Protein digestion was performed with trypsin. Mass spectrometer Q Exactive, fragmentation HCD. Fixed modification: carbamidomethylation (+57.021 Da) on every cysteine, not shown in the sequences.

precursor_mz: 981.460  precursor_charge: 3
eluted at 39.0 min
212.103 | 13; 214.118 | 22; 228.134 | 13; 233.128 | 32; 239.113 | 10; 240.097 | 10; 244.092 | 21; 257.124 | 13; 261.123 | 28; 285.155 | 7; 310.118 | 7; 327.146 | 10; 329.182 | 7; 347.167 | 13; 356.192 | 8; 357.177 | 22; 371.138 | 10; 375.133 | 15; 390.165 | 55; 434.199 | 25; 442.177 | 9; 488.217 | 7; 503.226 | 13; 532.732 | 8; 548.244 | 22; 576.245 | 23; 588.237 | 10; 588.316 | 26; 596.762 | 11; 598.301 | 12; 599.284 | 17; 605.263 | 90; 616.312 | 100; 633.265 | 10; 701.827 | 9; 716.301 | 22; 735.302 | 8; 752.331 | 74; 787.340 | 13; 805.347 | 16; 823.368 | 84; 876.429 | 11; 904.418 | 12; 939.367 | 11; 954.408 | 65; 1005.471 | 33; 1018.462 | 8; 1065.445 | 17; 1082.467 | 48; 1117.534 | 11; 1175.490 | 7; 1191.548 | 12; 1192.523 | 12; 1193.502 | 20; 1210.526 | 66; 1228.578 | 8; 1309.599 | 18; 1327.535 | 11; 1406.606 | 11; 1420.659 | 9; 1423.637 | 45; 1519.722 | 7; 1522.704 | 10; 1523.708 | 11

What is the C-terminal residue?
Residue: arginine (R).

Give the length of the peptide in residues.
26 amino acid residues.

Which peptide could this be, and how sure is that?
* KMNEIPYEWGTAVNVQQMAFGNSGDR: confident

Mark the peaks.
  616.312 b5
  605.263 y6
  823.368 y8
  752.331 y7
  1210.526 y11
  954.408 y9
  390.165 int. PYE
  1082.467 y10
  1423.637 y13
  1005.471 b8
  233.128 int. PY-28
  261.123 int. PY
  588.316 a5
  434.199 y4
  576.245 int. PYEW
  548.244 y5
  357.177 int. NEI
  214.118 int. VN
  244.092 int. NE
  1193.502 y11-17
  1309.599 y12
  1065.445 y10-17
  599.284 b5-17
  375.133 int. MNE
  503.226 b4
  257.124 int. QQ
  228.134 int. VQ
  347.167 y3
  1191.548 b9
  598.301 b5-18
  1192.523 y11-18
  1523.708 y14 M+1
  876.429 b7
  596.762 y11-18(2+)
  1406.606 y13-17
  588.237 y6-17
  633.265 int. PYEWG
  1522.704 y14
  701.827 b12-18(2+)
  1420.659 b12
  735.302 y7-17
  356.192 int. VQQ
  532.732 y10-18(2+)
  488.217 int. MNEI
  329.182 int. GTAV
  1519.722 b13
  285.155 int. AVN

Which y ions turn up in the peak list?
y3, y4, y5, y6, y7, y8, y9, y10, y11, y12, y13 and y14.

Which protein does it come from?
Pyruvate, phosphate dikinase (GKD85_04120, A0A3R6D8P8, Faecalibacterium prausnitzii), residues 232 to 257; number of other genes with the same peptide: 21.

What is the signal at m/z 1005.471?
What appears at m/z 1005.471 is b8, namely the first 8 residues (KMNEIPYE), charge 1+.